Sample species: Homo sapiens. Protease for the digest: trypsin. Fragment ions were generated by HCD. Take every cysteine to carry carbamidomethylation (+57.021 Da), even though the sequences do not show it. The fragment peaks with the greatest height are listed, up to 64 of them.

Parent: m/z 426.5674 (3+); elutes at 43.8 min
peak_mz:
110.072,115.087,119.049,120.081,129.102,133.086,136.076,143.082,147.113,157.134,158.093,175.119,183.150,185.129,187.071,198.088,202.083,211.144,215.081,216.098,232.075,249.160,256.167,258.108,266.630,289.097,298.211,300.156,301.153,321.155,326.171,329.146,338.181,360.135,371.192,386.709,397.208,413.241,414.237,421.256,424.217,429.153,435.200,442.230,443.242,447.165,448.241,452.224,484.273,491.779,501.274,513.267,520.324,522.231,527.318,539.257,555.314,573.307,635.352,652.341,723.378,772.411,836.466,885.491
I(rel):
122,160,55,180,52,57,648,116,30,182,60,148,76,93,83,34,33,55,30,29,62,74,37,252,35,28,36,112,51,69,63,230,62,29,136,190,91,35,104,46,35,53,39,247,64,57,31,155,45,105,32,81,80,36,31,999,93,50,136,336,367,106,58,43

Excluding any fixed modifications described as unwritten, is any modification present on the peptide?
No reportable modification.

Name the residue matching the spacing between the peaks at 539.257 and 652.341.
The distance between the peaks is 113.084, which fits the residue mass of leucine or isoleucine (L/I), 113.084.

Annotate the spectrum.
115.087: a2
136.076: Imm-Y
143.082: b2
157.134: int(AL-CO)
158.093: y1-NH3
175.119: y1
185.129: int(AL)
187.071: int(AD)
202.083: int(SN)
258.108: b3
298.211: int(ALI)
300.156: int(DAL)
301.153: a4
321.155: y2-NH3
329.146: b4
338.181: y2
371.192: int(ADAL)
413.241: int(DALI)
414.237: a5
424.217: b5-H2O
435.200: y3-NH3
442.230: b5
452.224: y3
522.231: y4-NH3
527.318: a6
539.257: y4
555.314: b6
652.341: y5
723.378: y6
836.466: y7

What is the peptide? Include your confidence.
1. AADALIAISNYR [near certain]

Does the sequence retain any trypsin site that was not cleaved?
No missed cleavages.

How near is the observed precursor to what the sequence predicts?
m/z calculated: 426.5665. Resulting error: +2.2 ppm.

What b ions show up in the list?
b2, b3, b4, b5 and b6.

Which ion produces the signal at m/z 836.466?
The signal at m/z 836.466 corresponds to y7, namely the last 7 residues (IAISNYR), charge 1+.